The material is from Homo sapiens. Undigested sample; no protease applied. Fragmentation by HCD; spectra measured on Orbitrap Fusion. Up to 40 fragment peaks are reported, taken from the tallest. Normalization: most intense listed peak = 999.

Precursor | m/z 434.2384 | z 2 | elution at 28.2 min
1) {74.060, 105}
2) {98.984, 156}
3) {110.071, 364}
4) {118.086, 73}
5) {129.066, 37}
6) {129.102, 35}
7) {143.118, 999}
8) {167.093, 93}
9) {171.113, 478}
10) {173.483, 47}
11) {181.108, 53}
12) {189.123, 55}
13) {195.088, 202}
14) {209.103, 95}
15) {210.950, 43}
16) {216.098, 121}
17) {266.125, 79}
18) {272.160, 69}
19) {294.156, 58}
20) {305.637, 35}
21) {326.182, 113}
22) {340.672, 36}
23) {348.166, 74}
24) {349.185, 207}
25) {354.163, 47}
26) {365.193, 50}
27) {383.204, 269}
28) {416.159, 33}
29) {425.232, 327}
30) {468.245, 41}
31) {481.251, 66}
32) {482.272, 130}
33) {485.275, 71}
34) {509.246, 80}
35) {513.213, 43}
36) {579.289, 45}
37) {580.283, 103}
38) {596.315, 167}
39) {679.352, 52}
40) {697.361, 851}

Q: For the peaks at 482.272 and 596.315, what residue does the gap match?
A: The separation is 114.043, consistent with asparagine (N) at residue mass 114.043.

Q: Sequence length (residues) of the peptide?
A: Its length is 9 residues.

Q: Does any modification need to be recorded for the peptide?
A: Nope.

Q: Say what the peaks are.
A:
74.060  immonium T
110.071  immonium H
118.086  y1
143.118  a2
167.093  int GH-CO
171.113  b2
181.108  int HA-CO
189.123  y2
195.088  int GH
209.103  int HA
216.098  int TN
266.125  int GHA
272.160  b3
294.156  int VGH
326.182  y3
340.672  y7-NH3 2+
349.185  y7 2+
365.193  y4-H2O
383.204  y4
425.232  precursor-H2O 2+
468.245  b5-NH3
482.272  y5
485.275  b5
579.289  y6-NH3
596.315  y6
679.352  b7
697.361  y7

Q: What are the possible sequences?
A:
1. AVTNVGHAV: 99%

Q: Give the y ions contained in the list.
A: y1, y2, y3, y4, y5, y6 and y7.